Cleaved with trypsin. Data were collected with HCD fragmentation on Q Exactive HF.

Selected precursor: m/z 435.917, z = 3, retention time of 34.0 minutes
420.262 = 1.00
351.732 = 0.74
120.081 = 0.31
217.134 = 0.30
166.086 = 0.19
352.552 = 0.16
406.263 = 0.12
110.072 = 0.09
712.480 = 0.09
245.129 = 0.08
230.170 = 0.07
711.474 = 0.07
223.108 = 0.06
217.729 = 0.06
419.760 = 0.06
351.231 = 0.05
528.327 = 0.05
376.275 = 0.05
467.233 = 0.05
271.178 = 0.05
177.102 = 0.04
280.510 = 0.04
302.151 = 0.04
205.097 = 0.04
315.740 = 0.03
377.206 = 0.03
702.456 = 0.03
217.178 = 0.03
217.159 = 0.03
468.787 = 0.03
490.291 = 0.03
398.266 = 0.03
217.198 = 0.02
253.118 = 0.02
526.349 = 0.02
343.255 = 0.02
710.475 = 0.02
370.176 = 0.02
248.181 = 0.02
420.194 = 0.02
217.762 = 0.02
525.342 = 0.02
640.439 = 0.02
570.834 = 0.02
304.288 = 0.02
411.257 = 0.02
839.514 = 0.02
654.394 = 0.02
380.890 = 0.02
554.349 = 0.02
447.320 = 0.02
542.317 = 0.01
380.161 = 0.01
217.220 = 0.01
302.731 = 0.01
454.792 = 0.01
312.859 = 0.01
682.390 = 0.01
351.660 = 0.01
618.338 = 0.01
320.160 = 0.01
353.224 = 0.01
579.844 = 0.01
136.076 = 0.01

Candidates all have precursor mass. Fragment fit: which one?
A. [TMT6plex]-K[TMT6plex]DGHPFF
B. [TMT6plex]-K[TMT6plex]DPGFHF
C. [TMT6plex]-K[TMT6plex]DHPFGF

The answer is [TMT6plex]-K[TMT6plex]DHPFGF, option C.

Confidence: strong, 95%
Fragment matches: 420.262 is b3^2, 351.732 is b2^2, 120.081 is imm(F), 217.134 is internal-PF-CO, 166.086 is y1, 110.072 is imm(H), 245.129 is internal-PF, 230.170 is tag ion, 223.108 is y2, 467.233 is y4, 302.151 is internal-PFG, 205.097 is y2-H2O, 702.456 is b2, 468.787 is b4^2, 370.176 is y3, 570.834 is b6^2, 411.257 is b3-H2O^2, 839.514 is b3, 542.317 is b5^2